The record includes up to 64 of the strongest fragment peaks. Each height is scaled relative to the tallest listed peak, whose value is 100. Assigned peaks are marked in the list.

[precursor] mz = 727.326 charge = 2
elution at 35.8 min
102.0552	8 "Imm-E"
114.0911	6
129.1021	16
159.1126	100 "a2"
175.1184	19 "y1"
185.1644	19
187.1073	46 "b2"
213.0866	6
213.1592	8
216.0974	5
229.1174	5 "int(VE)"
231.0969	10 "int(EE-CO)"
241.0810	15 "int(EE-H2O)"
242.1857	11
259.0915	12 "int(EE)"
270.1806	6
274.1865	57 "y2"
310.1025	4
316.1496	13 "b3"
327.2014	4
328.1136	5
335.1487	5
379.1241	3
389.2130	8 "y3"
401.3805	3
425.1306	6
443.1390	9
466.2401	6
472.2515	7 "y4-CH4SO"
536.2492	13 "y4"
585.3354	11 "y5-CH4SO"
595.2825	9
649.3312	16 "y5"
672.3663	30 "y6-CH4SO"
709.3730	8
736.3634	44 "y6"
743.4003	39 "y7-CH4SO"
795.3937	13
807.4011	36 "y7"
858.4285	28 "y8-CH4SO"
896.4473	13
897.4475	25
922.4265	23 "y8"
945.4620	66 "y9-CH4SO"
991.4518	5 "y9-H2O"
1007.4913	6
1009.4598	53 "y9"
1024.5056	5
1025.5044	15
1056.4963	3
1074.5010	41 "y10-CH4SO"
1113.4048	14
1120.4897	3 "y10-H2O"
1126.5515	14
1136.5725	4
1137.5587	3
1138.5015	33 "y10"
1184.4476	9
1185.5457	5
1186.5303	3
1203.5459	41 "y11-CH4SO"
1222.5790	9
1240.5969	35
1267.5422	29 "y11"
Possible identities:
1) SVEESDASLM[Oxidation]DVR	0.99
Calculated monoisotopic mass: 1452.6402 Da
Matched intensity: 72%
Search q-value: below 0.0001
Measured neutral mass: 1452.637 Da
Stretches of unproven order: S1-V2
Further peaks fit a co-eluting peptide: VINTQTSIEYQR [z=2] - 213.16 is b2, 327.20 is b3, 466.24 is y3, 595.28 is y4, 795.39 is y6, 896.45 is y7, 1024.51 is y8

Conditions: The sample was sourced from Schistosoma mansoni. The sample: material: esophageal fragment of adult worm; time: adult, 45 days after mouse infection. Digestion protease: trypsin. Spectra from Q Exactive HF.